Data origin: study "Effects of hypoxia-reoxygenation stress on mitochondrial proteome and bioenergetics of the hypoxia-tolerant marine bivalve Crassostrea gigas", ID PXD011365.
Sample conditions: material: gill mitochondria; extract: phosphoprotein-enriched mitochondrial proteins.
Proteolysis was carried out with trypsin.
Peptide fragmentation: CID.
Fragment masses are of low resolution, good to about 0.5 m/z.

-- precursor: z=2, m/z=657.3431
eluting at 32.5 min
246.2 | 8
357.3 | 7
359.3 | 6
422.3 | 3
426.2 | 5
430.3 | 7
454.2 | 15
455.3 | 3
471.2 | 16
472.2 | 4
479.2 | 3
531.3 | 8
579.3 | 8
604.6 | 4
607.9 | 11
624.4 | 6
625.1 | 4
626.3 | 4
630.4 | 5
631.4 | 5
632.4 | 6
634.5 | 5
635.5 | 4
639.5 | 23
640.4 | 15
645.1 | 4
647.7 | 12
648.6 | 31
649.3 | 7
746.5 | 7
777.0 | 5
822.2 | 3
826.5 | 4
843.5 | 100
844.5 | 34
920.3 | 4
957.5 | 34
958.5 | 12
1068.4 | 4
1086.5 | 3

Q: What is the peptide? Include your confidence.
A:
* VGAENPNTTAIAR (0.99)

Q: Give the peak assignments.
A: y(2) 246.2; b(4) 357.3; y(3) 359.3; y(8)++ 422.3; y(4) 430.3; b(5)-NH3 454.2; b(5)-NH3 M+1 455.3; b(5) 471.2; b(5) M+1 472.2; y(9)++ 479.2; y(5) 531.3; y(11)++ 579.3; y(12)++ 607.9; y(6) 632.4; p-H2O++ 648.6; y(7) 746.5; y(8)-NH3 826.5; y(8) 843.5; y(8) M+1 844.5; y(9) 957.5; y(9) M+1 958.5; y(10) 1086.5

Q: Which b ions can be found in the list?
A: b4 and b5.

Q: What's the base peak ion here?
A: Ion y(8) is the peak at m/z 843.5: the last 8 residues (PNTTAIAR), charge 1+.

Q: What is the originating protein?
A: Membrane insertase YidC/Oxa/ALB C-terminal domain-containing protein (A0A8W8K3Z8), residues 295 to 307 (shared; other genes: 3).

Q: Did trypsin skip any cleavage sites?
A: Zero missed sites.